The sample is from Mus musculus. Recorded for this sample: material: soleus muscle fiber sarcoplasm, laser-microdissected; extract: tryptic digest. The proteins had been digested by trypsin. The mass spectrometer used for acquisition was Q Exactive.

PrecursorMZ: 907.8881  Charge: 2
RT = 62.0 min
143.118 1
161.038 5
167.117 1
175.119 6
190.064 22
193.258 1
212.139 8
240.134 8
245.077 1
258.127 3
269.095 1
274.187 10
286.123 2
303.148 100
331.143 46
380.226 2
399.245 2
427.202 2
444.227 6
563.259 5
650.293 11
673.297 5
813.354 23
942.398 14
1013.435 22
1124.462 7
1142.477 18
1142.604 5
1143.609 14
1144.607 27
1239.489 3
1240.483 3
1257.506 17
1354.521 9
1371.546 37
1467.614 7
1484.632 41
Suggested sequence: [Carbamidomethyl]-C[Carbamidomethyl]LLNDEAEYSC[Carbamidomethyl]EVR
Confidence: 45%
Neutral mass: 1813.762 Da
Fragment matches: 175.119 [y1], 274.187 [y2], 563.259 [y4], 650.293 [y5], 813.354 [y6], 942.398 [y7], 1013.435 [y8], 1142.477 [y9], 1257.506 [y10], 1371.546 [y11], 1484.632 [y12], 331.143 [b2], 444.227 [b3], 673.297 [b5], 1124.462 [y9-H2O], 1239.489 [y10-H2O], 1240.483 [y10-NH3], 1354.521 [y11-NH3], 1467.614 [y12-NH3], 190.064 [a1], 303.148 [a2], 245.077 [internal DE]